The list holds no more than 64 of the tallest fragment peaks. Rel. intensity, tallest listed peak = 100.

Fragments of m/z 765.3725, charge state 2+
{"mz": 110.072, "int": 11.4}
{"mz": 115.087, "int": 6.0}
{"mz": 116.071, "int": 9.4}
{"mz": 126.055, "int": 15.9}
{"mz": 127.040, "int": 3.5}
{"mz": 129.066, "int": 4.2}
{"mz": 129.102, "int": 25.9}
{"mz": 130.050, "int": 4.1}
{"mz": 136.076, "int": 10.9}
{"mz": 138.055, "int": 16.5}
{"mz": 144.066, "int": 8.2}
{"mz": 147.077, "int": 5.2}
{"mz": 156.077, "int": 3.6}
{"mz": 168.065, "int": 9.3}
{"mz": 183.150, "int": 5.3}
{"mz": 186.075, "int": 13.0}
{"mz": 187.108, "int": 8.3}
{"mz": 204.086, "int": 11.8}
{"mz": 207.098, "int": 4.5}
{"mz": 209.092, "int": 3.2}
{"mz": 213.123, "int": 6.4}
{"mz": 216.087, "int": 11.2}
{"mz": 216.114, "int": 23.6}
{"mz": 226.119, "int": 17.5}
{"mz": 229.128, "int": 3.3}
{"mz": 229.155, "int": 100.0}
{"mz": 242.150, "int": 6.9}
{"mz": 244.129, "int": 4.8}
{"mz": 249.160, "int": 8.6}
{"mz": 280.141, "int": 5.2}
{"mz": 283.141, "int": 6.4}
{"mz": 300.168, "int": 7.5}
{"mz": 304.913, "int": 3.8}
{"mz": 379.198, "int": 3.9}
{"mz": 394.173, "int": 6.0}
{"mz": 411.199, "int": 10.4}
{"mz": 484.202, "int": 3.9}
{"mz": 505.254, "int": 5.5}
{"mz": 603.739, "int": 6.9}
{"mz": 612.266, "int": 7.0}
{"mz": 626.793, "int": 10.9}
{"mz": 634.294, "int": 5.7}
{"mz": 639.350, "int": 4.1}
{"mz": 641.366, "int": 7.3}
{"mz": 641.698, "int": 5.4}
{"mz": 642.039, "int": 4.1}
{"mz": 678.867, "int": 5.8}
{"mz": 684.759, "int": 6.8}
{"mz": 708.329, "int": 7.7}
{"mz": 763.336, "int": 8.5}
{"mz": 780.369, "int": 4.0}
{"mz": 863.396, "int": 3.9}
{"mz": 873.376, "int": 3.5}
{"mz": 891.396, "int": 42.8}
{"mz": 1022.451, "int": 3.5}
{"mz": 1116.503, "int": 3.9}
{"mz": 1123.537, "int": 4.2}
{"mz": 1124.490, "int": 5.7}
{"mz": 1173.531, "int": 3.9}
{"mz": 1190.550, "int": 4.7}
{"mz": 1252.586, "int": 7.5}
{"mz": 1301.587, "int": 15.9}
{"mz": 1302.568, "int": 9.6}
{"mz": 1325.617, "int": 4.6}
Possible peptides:
- AAHPQEEQPQGQPI	0.99
Mods: none; Formula: C65H100N20O23; Mass error: +2.2 ppm; Share of listed intensity explained: 40%; Backbone bonds with an ion: 8 of 13; Source protein: Uncharacterized protein (HERILL_LOCUS5467, A0A7R8ULW8); Position in protein: 110-123
Matched peaks: 110.072 [imm. H], 115.087 [a2], 229.155 [y2], 280.141 [b3], 283.141 [int PQG], 411.199 [int QPQG], 484.202 [int PQEE], 505.254 [b5], 612.266 [int PQEEQ], 634.294 [b6], 639.350 [y6], 763.336 [b7], 863.396 [a8], 891.396 [b8], 1116.503 [b10], 1173.531 [b11], 1301.587 [b12]

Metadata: Taxon: Hermetia illucens. Sample conditions: material: whole larvae; time: fifth-instar larvae, 24 h after challenge; treatment: untreated control; extract: 8 M urea lysate, ultrafiltration filtrate (peptides). Protease treatment was omitted before the peptides were measured. Instrument = Q Exactive HF-X; fragmentation = HCD.